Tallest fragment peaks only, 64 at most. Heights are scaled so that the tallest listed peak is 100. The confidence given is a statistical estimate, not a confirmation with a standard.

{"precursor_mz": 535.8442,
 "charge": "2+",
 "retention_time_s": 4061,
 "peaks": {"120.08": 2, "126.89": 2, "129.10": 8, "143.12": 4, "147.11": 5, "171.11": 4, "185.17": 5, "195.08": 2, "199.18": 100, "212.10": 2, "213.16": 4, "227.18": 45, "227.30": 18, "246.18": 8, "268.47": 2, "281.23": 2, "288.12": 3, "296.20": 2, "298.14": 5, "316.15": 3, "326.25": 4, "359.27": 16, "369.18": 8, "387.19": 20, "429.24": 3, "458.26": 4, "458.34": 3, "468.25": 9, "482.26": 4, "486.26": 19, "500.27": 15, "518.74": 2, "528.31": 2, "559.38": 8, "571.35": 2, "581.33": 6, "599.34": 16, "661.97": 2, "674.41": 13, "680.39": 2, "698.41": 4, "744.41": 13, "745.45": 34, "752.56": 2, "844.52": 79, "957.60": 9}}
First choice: IIVADTVIVK
P(correct): 99%
Chemical formula: C50H91N11O14
Theoretical neutral mass: 1069.6747 Da
Precursor mass error: -0.8 ppm
Cleavages seen: 9 of 9
Matched peaks: y1+ (147.11), y2+ (246.18), y3+ (359.27), y4+ (458.34), y5+ (559.38), y6+ (674.41), y7+ (745.45), y8+ (844.52), y9+ (957.60), b2+ (227.18), b3+ (326.25), y1-H2O+ (129.10), a2+ (199.18), internal VA-CO (143.12), internal VA (171.11), internal IV-CO (185.17), internal IV (213.16), internal ADT (288.12), internal DTV-H2O (298.14), internal DTV (316.15), internal VADT (387.19), internal DTVI (429.24)

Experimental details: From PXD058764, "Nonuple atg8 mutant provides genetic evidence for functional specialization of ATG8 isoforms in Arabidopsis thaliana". The origin of the sample is Arabidopsis thaliana. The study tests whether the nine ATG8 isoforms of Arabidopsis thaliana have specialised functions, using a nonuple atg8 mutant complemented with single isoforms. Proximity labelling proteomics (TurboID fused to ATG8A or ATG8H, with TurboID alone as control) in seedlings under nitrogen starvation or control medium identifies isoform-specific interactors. The sample: strain: Col-0; material: seedlings, 7-day-old; extract: streptavidin pull-down of biotinylated proteins, on-bead trypsin digest. The proteins were cleaved with trypsin. Spectra were acquired by HCD fragmentation; the instrument was Orbitrap Exploris 480.